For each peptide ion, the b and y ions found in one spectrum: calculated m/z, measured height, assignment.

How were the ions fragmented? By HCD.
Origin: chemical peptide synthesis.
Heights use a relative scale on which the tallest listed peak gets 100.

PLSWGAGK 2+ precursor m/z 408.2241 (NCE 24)
147.11 | 12 [y1]
204.13 | 8 [y2]
211.14 | 35 [b2]
275.17 | 3 [y3]
298.18 | 5 [b3]
332.19 | 12 [y4]
518.27 | 10 [y5]
605.30 | 100 [y6]
718.39 | 44 [y7]

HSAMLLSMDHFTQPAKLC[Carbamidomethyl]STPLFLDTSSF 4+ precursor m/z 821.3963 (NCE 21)
166.09 | 38 [y1]
225.10 | 5 [b2]
253.12 | 75 [y2]
340.15 | 21 [y3]
441.20 | 15 [y4]
556.22 | 21 [y5]
599.29 | 5 [b16+++]
669.31 | 18 [y6]
690.33 | 9 [b18+++]
740.38 | 7 [b7]
750.34 | 70 [b13++]
753.02 | 25 [b20+++]
785.37 | 6 [b21+++]
823.07 | 65 [b22+++]
834.39 | 16 [b15++]
872.09 | 100 [b23+++]
898.43 | 10 [b16++]
909.79 | 55 [b24+++]
948.13 | 55 [b25+++]
981.81 | 28 [b26+++]
996.48 | 7 [y26+++]
1010.82 | 8 [b27+++]
1026.51 | 20 [y9]
1129.03 | 9 [b20++]
1234.10 | 5 [b22++]

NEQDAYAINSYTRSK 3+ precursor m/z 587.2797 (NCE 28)
147.11 | 16 [y1]
244.09 | 28 [b2]
520.28 | 13 [y9++]
601.81 | 38 [y10++]
637.33 | 23 [y11++]
694.84 | 83 [y12++]
741.39 | 10 [y6]
758.87 | 100 [y13++]
823.39 | 9 [y14++]
855.43 | 37 [y7]
1039.55 | 10 [y9]

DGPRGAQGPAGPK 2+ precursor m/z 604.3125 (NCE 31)
147.11 | 1 [y1]
244.17 | 6 [y2]
301.19 | 5 [y3]
370.18 | 1 [b8++]
372.22 | 1 [y4]
418.70 | 1 [b9++]
426.21 | 1 [b4]
454.22 | 1 [b10++]
469.28 | 1 [y5]
482.73 | 1 [b11++]
518.29 | 1 [y11++]
526.30 | 2 [y6]
546.80 | 100 [y12++]
682.33 | 2 [b7]
725.39 | 1 [y8]
739.35 | 2 [b8]
782.42 | 2 [y9]
907.44 | 3 [b10]
964.46 | 6 [b11]